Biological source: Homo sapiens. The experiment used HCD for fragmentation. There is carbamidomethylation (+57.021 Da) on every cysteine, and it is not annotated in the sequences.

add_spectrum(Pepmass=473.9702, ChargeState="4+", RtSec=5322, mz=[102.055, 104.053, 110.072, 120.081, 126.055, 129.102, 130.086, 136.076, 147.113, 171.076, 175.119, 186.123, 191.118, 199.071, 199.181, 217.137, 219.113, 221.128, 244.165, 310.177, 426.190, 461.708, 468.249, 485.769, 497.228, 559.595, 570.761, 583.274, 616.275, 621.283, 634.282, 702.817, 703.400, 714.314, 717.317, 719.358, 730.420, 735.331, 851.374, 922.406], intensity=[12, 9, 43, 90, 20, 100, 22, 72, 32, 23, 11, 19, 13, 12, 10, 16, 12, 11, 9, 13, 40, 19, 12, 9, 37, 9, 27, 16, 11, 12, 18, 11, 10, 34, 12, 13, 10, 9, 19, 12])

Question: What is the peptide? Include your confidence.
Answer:
1. ESSGKYTFAAHMDGTYK (secure, 99%)

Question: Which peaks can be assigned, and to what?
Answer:
102.055	a1
104.053	Imm-M
110.072	Imm-H
120.081	Imm-F
129.102	y1-18
130.086	y1-17
136.076	Imm-Y
147.113	y1
186.123	int GK
191.118	int FA-28
199.071	b2-18
219.113	int FA
310.177	y2
426.190	y7^2+
461.708	y8^2+
468.249	y4
497.228	y9^2+
559.595	y15^3+
570.761	y10^2+
583.274	y5
621.283	y11^2+
634.282	b6-18
702.817	y12^2+
714.314	y6
735.331	b7-18
851.374	y7
922.406	y8

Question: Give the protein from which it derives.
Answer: Transmembrane emp24 domain-containing protein 2 (TMED2, Q15363), residues 75 to 91.

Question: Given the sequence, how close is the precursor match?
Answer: The computed m/z is 473.9675; the error is therefore +5.6 ppm.